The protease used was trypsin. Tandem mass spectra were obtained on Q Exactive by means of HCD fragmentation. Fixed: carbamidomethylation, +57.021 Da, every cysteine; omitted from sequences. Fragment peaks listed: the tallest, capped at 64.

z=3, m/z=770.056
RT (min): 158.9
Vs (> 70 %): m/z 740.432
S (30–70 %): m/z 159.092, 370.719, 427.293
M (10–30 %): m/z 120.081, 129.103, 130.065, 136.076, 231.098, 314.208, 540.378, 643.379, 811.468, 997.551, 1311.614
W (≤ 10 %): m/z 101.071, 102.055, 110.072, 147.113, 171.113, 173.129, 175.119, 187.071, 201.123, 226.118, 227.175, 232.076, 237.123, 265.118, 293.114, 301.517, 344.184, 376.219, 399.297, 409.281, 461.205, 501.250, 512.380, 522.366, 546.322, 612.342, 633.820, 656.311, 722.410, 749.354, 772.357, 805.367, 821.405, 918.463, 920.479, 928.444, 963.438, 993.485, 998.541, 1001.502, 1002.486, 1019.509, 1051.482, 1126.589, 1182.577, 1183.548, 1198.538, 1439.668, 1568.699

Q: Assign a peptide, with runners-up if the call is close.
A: KDPTFDTITYEWAPPGLTQK
ID confidence: 99%
Could also be: none

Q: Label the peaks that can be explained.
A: [(101.071, "Imm-Q"), (102.055, "Imm-E"), (120.081, "Imm-F"), (129.103, "y1-H2O"), (136.076, "Imm-Y"), (147.113, "y1"), (159.092, "Imm-W"), (171.113, "int GL"), (226.118, "b2-H2O"), (237.123, "int TY-CO"), (265.118, "int TY"), (293.114, "int YE"), (370.719, "y7++"), (376.219, "y3"), (461.205, "int DPTF"), (501.250, "b9-H2O++"), (546.322, "y5"), (643.379, "y6"), (656.311, "b11++"), (740.432, "y7"), (749.354, "b12++"), (805.367, "b7"), (811.468, "y8"), (918.463, "b8"), (997.551, "y9"), (1001.502, "b9-H2O"), (1002.486, "b9-NH3"), (1019.509, "b9"), (1126.589, "y10"), (1182.577, "b10"), (1311.614, "b11")]

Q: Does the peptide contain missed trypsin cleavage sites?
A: 1 left uncut: after K1.

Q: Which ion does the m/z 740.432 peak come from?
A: m/z 740.432 is assigned as y7, that is, the last 7 residues (PPGLTQK), charge 1+.

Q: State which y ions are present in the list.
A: y1, y3, y5, y6, y7, y8, y9 and y10.

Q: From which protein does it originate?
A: LIM and cysteine rich domains 1 (LMCD1, E1BQR6, Gallus gallus), residues 104 to 123.